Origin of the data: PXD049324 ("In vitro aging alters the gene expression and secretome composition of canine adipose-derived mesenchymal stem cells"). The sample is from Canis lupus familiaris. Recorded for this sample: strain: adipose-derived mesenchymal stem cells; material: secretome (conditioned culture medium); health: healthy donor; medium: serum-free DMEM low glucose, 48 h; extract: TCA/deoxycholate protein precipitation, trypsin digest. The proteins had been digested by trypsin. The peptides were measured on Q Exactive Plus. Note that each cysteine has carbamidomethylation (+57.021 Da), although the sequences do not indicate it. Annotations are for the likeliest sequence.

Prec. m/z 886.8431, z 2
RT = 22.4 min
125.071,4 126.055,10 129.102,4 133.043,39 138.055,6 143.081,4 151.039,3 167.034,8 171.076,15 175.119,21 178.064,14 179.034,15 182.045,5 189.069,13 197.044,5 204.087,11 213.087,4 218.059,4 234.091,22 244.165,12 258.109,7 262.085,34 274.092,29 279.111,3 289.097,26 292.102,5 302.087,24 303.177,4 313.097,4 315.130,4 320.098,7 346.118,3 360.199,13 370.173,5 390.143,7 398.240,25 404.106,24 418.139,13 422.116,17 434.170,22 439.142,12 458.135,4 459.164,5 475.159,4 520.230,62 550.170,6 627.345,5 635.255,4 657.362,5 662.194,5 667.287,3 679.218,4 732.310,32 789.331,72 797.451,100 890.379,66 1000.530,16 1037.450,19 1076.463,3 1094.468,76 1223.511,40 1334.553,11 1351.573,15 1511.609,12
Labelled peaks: [(133.04, "a1"), (175.12, "y1"), (213.09, "internal PD"), (218.06, "internal CG"), (234.09, "a2"), (258.11, "internal QE"), (262.09, "b2"), (289.10, "internal CQ"), (303.18, "y2"), (315.13, "internal QEG"), (346.12, "internal CGQ"), (360.20, "y3"), (390.14, "internal TCQ"), (404.11, "b3-H2O"), (418.14, "internal CQE"), (422.12, "b3"), (475.16, "internal CQEG"), (520.23, "y4"), (550.17, "b4"), (635.26, "y5"), (662.19, "b5-NH3"), (667.29, "y12-H2O(2+)"), (679.22, "b5"), (732.31, "y6"), (789.33, "y7"), (890.38, "y8"), (1037.45, "y9"), (1076.46, "y10-H2O"), (1094.47, "y10"), (1223.51, "y11"), (1334.55, "y12-NH3"), (1351.57, "y12"), (1511.61, "y13")]
Proposed sequence: CTCQEGFTGPDCGQR (very high)
Elemental formula: C68H105N23O27S3
Theoretical neutral mass: 1771.6712 Da
Mass error: +0.2 ppm
Intensity explained: 63%
Bonds covered: 13 of 14
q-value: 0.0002
Organism: Canis lupus
Measured neutral mass: 1771.672 Da